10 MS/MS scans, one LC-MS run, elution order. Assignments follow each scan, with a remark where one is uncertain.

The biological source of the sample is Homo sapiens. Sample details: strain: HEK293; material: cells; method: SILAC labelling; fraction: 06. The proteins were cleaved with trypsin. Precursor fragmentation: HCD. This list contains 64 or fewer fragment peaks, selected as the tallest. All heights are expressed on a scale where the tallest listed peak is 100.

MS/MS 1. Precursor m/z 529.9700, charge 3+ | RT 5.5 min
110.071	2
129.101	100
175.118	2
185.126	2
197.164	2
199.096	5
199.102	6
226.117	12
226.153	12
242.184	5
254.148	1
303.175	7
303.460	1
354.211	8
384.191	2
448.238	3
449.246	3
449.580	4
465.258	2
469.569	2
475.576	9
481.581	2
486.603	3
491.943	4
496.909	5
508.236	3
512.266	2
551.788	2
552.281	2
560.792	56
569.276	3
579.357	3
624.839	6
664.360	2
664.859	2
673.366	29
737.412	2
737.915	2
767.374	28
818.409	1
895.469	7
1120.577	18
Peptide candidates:
1. IKPKPQKPTHEQR at M+1 (high)
Formula: C70H119N23O19 | Stretches of unproven order: P8-T9, H10-E11
Fragment ions:
- y9++, 560.792
- y11++, 673.366
- y6, 767.374
- y9, 1120.577
- int. KP, 226.153
- int. PQ, 226.117
- int. KPQ, 354.211
- y2, 303.175
- y7, 895.469
- y10++, 624.839
- b2, 242.184
- y12+++, 491.943
- y11+++ M+1, 449.580
- y4, 569.276
- int. PKPQK, 579.357
- y11+++, 449.246
- y7++, 448.238
- y12++ M+1, 737.915
- y11-H2O++ M+1, 664.859
- y9-H2O++, 551.788
- y11-H2O++, 664.360
- y9-NH3++, 552.281
- y12++, 737.412
- y6++, 384.191
- y1, 175.118
- H immonium, 110.071
- y8++, 512.266

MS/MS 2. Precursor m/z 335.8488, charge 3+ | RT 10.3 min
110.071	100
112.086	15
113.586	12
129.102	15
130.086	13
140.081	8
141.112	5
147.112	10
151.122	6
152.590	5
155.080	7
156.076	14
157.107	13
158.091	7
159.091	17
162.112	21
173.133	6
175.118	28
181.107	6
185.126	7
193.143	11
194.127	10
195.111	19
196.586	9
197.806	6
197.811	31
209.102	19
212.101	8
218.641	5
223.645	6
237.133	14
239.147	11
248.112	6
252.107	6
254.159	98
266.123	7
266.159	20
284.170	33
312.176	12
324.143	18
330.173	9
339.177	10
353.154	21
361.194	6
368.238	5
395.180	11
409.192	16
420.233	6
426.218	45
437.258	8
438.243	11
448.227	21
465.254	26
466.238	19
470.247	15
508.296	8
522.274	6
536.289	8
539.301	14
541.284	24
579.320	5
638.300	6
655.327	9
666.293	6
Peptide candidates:
1. RPPNAWHK (very high)
Formula: C46H68N16O10 | Stretches of unproven order: R1-P2
Fragment ions:
- H immonium, 110.071
- b2, 254.159
- y2, 284.170
- b4, 465.254
- y4, 541.284
- b4-NH3, 448.227
- y2-H2O, 266.159
- int. PP, 195.111
- int. WH, 324.143
- W immonium, 159.091
- y1-H2O, 129.102
- y3, 470.247
- R-NH3 immonium, 112.086
- b2-NH3, 237.133
- y1-NH3, 130.086
- int. AWH, 395.180
- y1, 147.112
- precursor-NH3+++, 330.173
- y5, 655.327
- int. PN, 212.101
- a5, 508.296
- a4, 437.258
- b5, 536.289
- y5-NH3, 638.300

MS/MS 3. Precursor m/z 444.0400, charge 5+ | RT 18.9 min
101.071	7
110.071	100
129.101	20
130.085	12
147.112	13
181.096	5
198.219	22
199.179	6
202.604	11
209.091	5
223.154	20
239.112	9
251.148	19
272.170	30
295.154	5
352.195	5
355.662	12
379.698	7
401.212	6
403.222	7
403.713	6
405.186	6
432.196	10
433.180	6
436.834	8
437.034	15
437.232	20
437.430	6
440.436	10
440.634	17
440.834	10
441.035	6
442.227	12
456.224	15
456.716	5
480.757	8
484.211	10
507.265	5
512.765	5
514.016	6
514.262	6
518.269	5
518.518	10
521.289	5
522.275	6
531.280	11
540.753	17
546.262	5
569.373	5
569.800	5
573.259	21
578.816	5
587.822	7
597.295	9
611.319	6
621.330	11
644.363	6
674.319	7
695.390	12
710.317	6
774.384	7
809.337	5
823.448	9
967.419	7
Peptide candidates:
1. QPSHLQTHLLTHQGTRPHK (high)
Formula: C96H154N34O27 | Stretches of unproven order: Q1-H8, G14-H18
Fragment ions:
- H immonium, 110.071
- int. HL-CO, 223.154
- y1-H2O, 129.101
- int. HL, 251.148
- precursor-NH3^5, 440.634
- b8-H2O++, 456.224
- y1, 147.112
- y1-NH3, 130.085
- y6, 695.390
- y9++, 531.280
- precursor-H2O^5, 440.436
- b4-H2O, 432.196
- precursor-NH3^5 M+1, 440.834
- int. TH, 239.112
- y7, 823.448
- y8++, 480.757
- b6-NH3, 674.319
- y10++, 587.822
- a1, 101.071
- b7-H2O, 774.384
- y7-H2O++, 403.222
- y9-H2O++, 522.275
- precursor-NH3^5 M+2, 441.035
- y11++, 644.363
- b4-NH3, 433.180
- y7-NH3++, 403.713
- b9-H2O++, 512.765
- b8-NH3++, 456.716
- y10-H2O++, 578.816
- int. THL, 352.195
- b2-NH3, 209.091
- b5-NH3, 546.262
- b10-NH3++, 569.800

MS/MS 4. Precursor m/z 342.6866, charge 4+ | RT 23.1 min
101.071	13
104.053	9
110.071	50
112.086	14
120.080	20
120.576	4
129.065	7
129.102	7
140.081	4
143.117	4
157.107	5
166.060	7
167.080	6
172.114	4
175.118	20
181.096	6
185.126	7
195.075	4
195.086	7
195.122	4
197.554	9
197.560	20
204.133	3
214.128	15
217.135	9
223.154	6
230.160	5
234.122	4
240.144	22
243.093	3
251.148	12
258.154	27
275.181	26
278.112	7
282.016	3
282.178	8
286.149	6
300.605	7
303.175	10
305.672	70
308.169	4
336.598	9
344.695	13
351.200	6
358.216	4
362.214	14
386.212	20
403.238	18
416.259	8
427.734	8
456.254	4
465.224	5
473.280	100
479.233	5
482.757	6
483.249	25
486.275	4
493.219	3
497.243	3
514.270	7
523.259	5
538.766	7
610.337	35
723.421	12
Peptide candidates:
1. RTQQMLHGLQR (very high)
Formula: C56H98N22O16S | Stretches of unproven order: R1-T2
Fragment ions:
- y4, 473.280
- y5++, 305.672
- H immonium, 110.071
- y5, 610.337
- b2, 258.154
- y8-NH3++, 483.249
- b2-H2O, 240.144
- b3, 386.212
- y1, 175.118
- R-NH3 immonium, 112.086
- y6++, 362.214
- Q immonium, 101.071
- int. LH, 251.148
- y6, 723.421
- y2, 303.175
- M immonium, 104.053
- y3, 416.259
- y7++, 427.734
- b4, 514.270
- int. HG, 195.086
- y2-NH3, 286.149
- int. LH-CO, 223.154
- a2, 230.160
- y1-H2O, 157.107
- a3, 358.216
- a4, 486.275
- y4-NH3, 456.254
- int. LHG, 308.169
- b2-H2O++, 120.576
- b4-NH3, 497.243

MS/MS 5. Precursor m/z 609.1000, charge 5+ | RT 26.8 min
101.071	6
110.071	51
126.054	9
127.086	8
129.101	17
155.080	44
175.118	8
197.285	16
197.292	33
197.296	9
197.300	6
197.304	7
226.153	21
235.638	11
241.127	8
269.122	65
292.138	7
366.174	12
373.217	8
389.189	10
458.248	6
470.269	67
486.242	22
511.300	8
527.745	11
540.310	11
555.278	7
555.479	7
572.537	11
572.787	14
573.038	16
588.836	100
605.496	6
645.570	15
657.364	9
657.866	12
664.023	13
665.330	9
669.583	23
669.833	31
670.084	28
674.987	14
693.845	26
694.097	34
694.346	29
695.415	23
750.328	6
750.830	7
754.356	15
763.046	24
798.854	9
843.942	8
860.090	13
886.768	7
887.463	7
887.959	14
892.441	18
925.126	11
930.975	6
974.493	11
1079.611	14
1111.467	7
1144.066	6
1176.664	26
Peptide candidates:
1. PGNPPPGHPGGQSSSGTSQHPPSLSPKPPTR at M+1 (moderate)
2. PGNPPPGHPGGQ(deam)SSSGTSQHPPSLSPKPPTR (very low)
Fragment ions for the leading candidate:
- y11++, 588.836
- y4, 470.269
- b3, 269.122
- H immonium, 110.071
- b2, 155.080
- y11, 1176.664
- y23+++, 763.046
- y6, 695.415
- int. PPPGH, 486.242
- int. PK, 226.153
- y27+++, 892.441
- b8, 754.356
- y10, 1079.611
- y17++ M+1, 887.959
- y26+++, 860.090
- y12++ M+1, 657.866
- b4, 366.174
- y19++, 974.493
- y4++, 235.638
- y10++, 540.310
- int. PPGH, 389.189
- y12++, 657.364
- a2, 127.086
- y1, 175.118
- a3, 241.127
- y16++, 843.942
- y3, 373.217
- y17++, 887.463
- int. PGH, 292.138
- y28^5, 555.278
- y28^5 M+1, 555.479
- y23++, 1144.066
- y18++, 930.975
- Q immonium, 101.071
- precursor-NH3^5, 605.496

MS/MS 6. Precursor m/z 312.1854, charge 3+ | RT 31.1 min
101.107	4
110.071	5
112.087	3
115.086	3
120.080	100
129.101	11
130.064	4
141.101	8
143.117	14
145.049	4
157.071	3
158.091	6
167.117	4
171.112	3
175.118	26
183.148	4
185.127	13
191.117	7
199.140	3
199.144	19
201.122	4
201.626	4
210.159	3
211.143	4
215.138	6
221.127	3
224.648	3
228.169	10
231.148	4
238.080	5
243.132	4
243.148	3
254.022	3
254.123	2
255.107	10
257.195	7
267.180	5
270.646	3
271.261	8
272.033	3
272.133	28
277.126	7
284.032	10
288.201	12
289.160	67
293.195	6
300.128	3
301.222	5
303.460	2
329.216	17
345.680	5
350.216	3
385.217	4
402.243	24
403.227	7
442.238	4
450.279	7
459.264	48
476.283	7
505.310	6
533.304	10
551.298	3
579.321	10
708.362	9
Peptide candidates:
1. KVTFGLNR (very high)
Formula: C42H71N13O11 | Stretches of unproven order: K1-V2
Fragment ions:
- F immonium, 120.080
- y2, 289.160
- y4, 459.264
- y2-NH3, 272.133
- y1, 175.118
- y3, 402.243
- b3, 329.216
- int. GL-CO, 143.117
- b5, 533.304
- b2, 228.169
- b4, 476.283
- y1-NH3, 158.091
- a5, 505.310
- y6-NH3++, 345.680
- a3, 301.222
- a1, 101.107
- y3++, 201.626
- y3-NH3, 385.217
- int. VT, 201.122
- y4-NH3, 442.238
- b2-NH3, 211.143
- R-NH3 immonium, 112.087
- int. GL, 171.112
- b2-H2O, 210.159

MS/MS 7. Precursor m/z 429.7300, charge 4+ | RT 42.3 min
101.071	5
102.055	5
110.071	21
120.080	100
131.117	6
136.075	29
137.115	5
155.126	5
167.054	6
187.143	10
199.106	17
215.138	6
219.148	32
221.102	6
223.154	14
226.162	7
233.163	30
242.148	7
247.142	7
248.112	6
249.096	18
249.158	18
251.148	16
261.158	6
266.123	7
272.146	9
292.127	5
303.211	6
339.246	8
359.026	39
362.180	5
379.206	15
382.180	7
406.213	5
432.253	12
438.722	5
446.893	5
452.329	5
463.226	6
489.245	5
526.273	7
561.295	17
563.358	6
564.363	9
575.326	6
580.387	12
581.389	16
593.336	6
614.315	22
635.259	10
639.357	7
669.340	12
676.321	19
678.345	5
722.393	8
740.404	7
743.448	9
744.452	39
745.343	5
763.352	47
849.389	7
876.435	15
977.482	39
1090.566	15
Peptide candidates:
1. VFIQHITLSDEERK at M+1 (high)
Formula: C76H123N21O24 | Stretches of unproven order: V1-F2, R13-K14
Fragment ions:
- F immonium, 120.080
- y6, 763.352
- y8, 977.482
- a2, 219.148
- int. FI-CO, 233.163
- y10++, 614.315
- H immonium, 110.071
- y5, 676.321
- y4, 561.295
- int. HI, 251.148
- y9, 1090.566
- int. IQH, 379.206
- y7, 876.435
- int. HI-CO, 223.154
- y3, 432.253
- y11-H2O++, 669.340
- int. IT-CO, 187.143
- y4-H2O++, 272.146
- b2, 247.142
- y6++, 382.180
- int. FIQH, 526.273
- int. QH, 266.123
- int. IQ, 242.148
- y2, 303.211
- int. FI, 261.158
- int. IT, 215.138
- E immonium, 102.055
- y8++, 489.245
- y6-H2O, 745.343
- y11++, 678.345
- y7++, 438.722
- Q immonium, 101.071

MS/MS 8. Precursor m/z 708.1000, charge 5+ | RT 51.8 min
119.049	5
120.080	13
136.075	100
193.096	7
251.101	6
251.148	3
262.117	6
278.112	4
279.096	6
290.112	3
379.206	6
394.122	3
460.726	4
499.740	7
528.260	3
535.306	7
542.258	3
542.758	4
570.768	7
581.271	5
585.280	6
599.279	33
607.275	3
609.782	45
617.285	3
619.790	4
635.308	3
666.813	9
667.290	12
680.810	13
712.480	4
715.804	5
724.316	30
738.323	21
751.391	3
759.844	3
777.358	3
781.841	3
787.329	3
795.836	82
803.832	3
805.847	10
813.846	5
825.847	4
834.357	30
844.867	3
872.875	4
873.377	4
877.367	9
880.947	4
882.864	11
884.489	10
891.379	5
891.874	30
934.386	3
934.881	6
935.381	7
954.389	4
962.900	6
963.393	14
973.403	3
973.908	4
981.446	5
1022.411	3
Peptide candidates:
1. M(ox)RRGAYGGGYGGYDDYNGYNDGYGFGSDRFGR (high)
Formula: C153H206N46O51S | Stretches of unproven order: M1-Y16, G24-D28, F30-R32
Fragment ions:
- Y immonium, 136.075
- y11++, 609.782
- y13++, 724.316
- y15++, 834.357
- F immonium, 120.080
- y12++, 667.290
- y16-NH3++, 882.864
- y14++, 805.847
- y9++, 499.740
- b17++, 935.381
- y4, 535.306
- int. GFG, 262.117
- int. YD-CO, 251.101
- int. YD, 279.096
- y3, 379.206
- y9-NH3, 981.446
- y16++, 891.379
- y13-NH3++, 715.804
- y10++, 581.271
- int. YN, 278.112
- y15-NH3++, 825.847
- y7-NH3, 777.358
- int. YDD, 394.122

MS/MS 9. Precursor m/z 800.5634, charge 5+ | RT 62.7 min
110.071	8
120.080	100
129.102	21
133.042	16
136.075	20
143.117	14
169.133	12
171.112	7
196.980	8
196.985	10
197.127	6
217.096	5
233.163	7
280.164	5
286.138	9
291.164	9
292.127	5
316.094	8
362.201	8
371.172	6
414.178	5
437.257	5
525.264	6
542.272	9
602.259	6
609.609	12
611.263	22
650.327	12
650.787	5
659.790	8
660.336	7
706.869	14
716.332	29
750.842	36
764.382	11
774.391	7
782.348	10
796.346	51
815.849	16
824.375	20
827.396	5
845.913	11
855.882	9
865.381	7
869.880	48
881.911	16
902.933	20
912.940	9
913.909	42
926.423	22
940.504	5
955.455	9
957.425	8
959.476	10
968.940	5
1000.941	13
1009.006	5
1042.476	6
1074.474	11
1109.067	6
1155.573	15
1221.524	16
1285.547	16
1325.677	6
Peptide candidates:
1. YQHDDGRVSYPLC(cam)FIFSSPVGC(cam)KPEQQM(ox)MYAGSK (low)
2. YQHDDGRVSYPLC(cam)FIFSSPVGC(cam)KPEQQMM(ox)YAGSK (low)
Fragment ions for the leading candidate:
- F immonium, 120.080
- b13++, 796.346
- b14++, 869.880
- y16++, 913.909
- b12++, 716.332
- b10++, 611.263
- b15++, 926.423
- y1-H2O, 129.102
- Y immonium, 136.075
- y14++, 815.849
- y16-CH4SO++, 881.911
- b10, 1221.524
- C(cam) immonium, 133.042
- y11, 1285.547
- y18++, 1000.941
- int. PV-CO, 169.133
- y16+++, 609.609
- y19++, 1074.474
- int. PVGC(cam)K, 542.272
- y3, 291.164
- H immonium, 110.071
- b11++, 659.790
- y4, 362.201
- y17++, 957.425
- y15++, 865.381
- int. PLC(cam), 371.172
- int. PV, 197.127
- b10-H2O++, 602.259
- y19-CH4SO++, 1042.476
- y5, 525.264
- b11-H2O++, 650.787
- b2, 292.127
- int. PVGC(cam), 414.178
- y18-CH4SO++, 968.940

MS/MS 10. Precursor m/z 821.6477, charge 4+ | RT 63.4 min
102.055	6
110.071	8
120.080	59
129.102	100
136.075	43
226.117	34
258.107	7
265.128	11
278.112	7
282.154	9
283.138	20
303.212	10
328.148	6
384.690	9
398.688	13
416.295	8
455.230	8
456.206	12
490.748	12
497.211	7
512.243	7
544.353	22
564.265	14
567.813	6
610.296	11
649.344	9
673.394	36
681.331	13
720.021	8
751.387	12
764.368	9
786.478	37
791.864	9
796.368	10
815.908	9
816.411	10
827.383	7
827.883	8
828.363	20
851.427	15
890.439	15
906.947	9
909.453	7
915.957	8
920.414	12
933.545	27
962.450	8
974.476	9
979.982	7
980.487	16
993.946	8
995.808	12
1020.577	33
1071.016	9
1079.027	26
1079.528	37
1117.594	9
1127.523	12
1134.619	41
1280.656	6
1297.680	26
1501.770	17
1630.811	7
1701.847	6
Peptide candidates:
1. GNKPDFHLAM(ox)PTEQAEGFYNSFLEQLRK (very high)
Formula: C147H219N39O45S | Stretches of unproven order: G1-D5, F6-H7, P11-T12, E13-Q14, R27-K28
Fragment ions:
- y1-H2O, 129.102
- F immonium, 120.080
- Y immonium, 136.075
- y9, 1134.619
- y18++ M+1, 1079.528
- y6, 786.478
- y5, 673.394
- y8, 1020.577
- y7, 933.545
- y10, 1297.680
- y18++, 1079.027
- y4, 544.353
- b3-NH3, 283.138
- y12, 1501.770
- b9, 980.487
- y14++, 851.427
- b10++, 564.265
- b7++, 398.688
- int. PDFHLA, 681.331
- int. PTEQ, 456.206
- b9++, 490.748
- b17++, 920.414
- y12++, 751.387
- b10, 1127.523
- int. PDFHL, 610.296
- y2, 303.212
- b7, 796.368
- y13++ M+1, 816.411
- b14++, 791.864
- y10++, 649.344
- b3-H2O, 282.154
- y15-NH3++, 906.947
- y13++, 815.908
- y9-NH3, 1117.594
- H immonium, 110.071
- b18++, 993.946
- b8++, 455.230
- b15++ M+1, 827.883
- y3, 416.295
- int. PDFH, 497.211
- y13, 1630.811
- b5, 512.243
- b15++, 827.383
- b8, 909.453
- int. EQ, 258.107
- y16++, 979.982
- int. YN, 278.112
- E immonium, 102.055
- y14, 1701.847
- y10-NH3, 1280.656
- int. PTE, 328.148
- y9++, 567.813